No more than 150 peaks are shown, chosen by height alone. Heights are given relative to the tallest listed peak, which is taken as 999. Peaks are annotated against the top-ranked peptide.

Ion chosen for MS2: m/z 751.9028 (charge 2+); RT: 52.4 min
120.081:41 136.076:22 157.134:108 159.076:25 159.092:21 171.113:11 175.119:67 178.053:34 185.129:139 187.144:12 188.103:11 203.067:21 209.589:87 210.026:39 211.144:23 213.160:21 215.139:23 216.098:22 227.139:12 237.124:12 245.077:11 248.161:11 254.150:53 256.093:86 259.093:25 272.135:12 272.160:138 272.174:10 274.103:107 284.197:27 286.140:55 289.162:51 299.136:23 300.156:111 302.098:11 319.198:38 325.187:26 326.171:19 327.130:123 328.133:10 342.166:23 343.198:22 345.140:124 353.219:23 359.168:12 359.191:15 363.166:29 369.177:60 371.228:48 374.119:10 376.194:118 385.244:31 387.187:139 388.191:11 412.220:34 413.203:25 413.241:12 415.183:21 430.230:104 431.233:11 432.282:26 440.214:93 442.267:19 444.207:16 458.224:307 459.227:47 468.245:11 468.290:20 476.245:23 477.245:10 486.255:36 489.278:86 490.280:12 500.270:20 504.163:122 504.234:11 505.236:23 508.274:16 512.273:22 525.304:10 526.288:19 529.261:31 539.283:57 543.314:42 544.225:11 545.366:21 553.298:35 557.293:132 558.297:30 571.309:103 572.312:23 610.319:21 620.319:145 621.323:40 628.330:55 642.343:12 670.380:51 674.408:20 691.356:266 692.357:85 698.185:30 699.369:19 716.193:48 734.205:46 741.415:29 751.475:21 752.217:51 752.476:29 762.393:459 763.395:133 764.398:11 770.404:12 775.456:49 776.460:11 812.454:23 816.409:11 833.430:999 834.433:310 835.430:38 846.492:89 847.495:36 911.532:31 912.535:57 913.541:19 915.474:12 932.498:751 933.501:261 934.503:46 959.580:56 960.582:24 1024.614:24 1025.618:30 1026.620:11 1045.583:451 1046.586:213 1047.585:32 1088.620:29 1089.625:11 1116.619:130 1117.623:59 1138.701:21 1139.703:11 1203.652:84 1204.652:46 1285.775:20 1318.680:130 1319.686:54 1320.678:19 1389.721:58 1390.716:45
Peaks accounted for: 175.12: y1 +R, 289.16: y2 +N, 376.19: y3 +S, 489.28: y4 +L, 620.32: y5 +M, 691.36: y6 +A, 762.39: y7 +A, 833.43: y8 +A, 932.50: y9 +V, 1045.58: y10 +L, 1116.62: y11 +A, 1203.65: y12 +S, 1318.68: y13 +D, 1389.72: y14 +A, 185.13: b2 +IA, 300.16: b3 +D, 387.19: b4 +S, 458.22: b5 +A, 571.31: b6 +L, 670.38: b7 +V, 741.42: b8 +A, 812.45: b9 +A, 272.14: y2-NH3, 359.17: y3-NH3, 816.41: y8-NH3, 915.47: y9-NH3, 369.18: b4-H2O, 440.21: b5-H2O, 553.30: b6-H2O, 157.13: a2, 272.16: a3, 359.19: a4, 430.23: a5, 543.31: a6, 159.08: int(SA), 203.07: int(DS), 213.16: int(LV), 256.09: int(ADS-H2O), 274.10: int(ADS), 284.20: int(ALV), 345.14: int(ADSA), 371.23: int(SALV), 388.19: b4 13C, 431.23: a5 13C, 459.23: b5 13C, 490.28: y4 13C, 572.31: b6 13C, 621.32: y5 13C, 692.36: y6 13C, 763.40: y7 13C, 764.40: y7 13C2, 834.43: y8 13C, 835.43: y8 13C2, 933.50: y9 13C, 934.50: y9 13C2, 1046.59: y10 13C, 1047.59: y10 13C2, 1117.62: y11 13C, 1204.65: y12 13C, 1319.69: y13 13C, 1320.68: y13 13C2, 1390.72: y14 13C
Assignment: IADSALVAAAMLSNR, 99%
Mods: none; Share of listed intensity explained: 74%; Precursor neutral mass: 1501.791 Da
Another precursor seems to contribute: LGDEELATEILATK, 2+, precursor 751.90. Ions: 171.11: b2, 248.16: y2, 286.14: b3, 319.20: y3, 415.18: b4, 432.28: y4, 544.23: b5, 545.37: y5, 674.41: y6, 775.46: y7, 846.49: y8, 959.58: y9, 1088.62: y10

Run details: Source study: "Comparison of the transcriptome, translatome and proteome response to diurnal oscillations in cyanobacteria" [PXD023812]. This sample is of Synechocystis sp. PCC 6803 substr. GT-I origin. Sample conditions: strain: PCC 6803 substrain GT-I; material: cells; medium: BG-11; setting: turbidostat photobioreactor, artificial day-night light regime, 7% CO2. The sample was digested using trypsin. Spectra were recorded on Q Exactive HF using HCD fragmentation.